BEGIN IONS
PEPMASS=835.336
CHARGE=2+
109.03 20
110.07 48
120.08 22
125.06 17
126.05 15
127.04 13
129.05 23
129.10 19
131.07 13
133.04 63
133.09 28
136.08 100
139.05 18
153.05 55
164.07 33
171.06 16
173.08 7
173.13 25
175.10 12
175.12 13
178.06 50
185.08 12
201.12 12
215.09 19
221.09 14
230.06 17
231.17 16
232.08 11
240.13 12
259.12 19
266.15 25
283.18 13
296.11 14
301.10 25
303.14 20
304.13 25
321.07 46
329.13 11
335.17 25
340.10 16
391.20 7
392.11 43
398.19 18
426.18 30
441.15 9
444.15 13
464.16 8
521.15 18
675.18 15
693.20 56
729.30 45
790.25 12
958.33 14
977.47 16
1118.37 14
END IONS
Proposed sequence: C(+57.02)C(+57.02)AEGDPPAC(+57.02)YGTVL [0.99]
Modifications: carbamidomethylation on C1, carbamidomethylation on C2 and carbamidomethylation on C10
Chemical formula: C68H104N18O25S3
Theoretical neutral mass: 1668.6582 Da
Matched intensity: 37%
Bonds covered: 8 of 14
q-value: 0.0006
From protein: Albumin (Alb, P02770)
Taxon: Rattus norvegicus
Measured neutral mass: 1668.657 Da
Order not shown by the fragments: G5-D6, P8-A9, Y11-T13, V14-L15
Peaks accounted for: Y immonium 136.08; a(1) 133.04; b(6) 693.20; b(2) 321.07; b(3) 392.11; PPAC(+57.02) internal 426.18; PPA internal 266.15; b(4) 521.15; y(2) 231.17; y(9) 977.47; b(6)-H2O 675.18; b(9) 958.33; b(10) 1118.37; b(7) 790.25; PAC(+57.02) internal 329.13

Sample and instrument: The origin of the sample is Rattus norvegicus. Scent marks, urine or clitoral gland extracts diluted in 25 mM ammonium bicarbonate, in-solution trypsin digestion; nanoLC C18 (50 cm) 3-40% acetonitrile gradient, Q Exactive or Q Exactive HF, DDA top-10 HCD, label-free quantification. Proteins were proteolysed with trypsin.